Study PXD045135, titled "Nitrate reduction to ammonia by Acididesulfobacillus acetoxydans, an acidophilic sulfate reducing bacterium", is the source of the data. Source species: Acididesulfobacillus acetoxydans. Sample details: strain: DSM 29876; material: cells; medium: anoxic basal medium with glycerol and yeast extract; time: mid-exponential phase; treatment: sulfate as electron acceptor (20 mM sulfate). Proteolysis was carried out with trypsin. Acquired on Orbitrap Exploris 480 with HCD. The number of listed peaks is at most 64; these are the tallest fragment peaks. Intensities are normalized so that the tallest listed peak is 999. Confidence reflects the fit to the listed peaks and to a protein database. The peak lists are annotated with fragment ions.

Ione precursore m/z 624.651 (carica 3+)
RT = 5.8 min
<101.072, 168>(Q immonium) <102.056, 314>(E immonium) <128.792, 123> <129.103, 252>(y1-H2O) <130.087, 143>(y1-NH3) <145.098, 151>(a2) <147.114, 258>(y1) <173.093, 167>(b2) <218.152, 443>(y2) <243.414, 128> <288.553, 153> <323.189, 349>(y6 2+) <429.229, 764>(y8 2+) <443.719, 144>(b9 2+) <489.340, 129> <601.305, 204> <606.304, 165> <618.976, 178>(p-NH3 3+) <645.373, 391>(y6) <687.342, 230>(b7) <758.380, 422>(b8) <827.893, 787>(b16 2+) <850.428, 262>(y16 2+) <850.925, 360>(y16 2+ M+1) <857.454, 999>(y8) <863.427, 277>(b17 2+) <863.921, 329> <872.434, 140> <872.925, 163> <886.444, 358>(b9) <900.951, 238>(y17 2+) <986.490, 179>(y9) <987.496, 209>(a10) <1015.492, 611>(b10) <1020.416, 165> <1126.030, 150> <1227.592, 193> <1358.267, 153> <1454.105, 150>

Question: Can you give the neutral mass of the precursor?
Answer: Using (m/z − 1.00728) × 3, the mass is 1870.931 Da.

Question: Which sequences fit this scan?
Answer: ATGTRAEAQEPDARAEAK, 99%

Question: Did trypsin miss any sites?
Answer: Cleavage did not occur after R5 and R14; the total is 2.

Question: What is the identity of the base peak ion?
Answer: Ion y8 is the peak at m/z 857.454: the last 8 residues (PDARAEAK), charge 1+.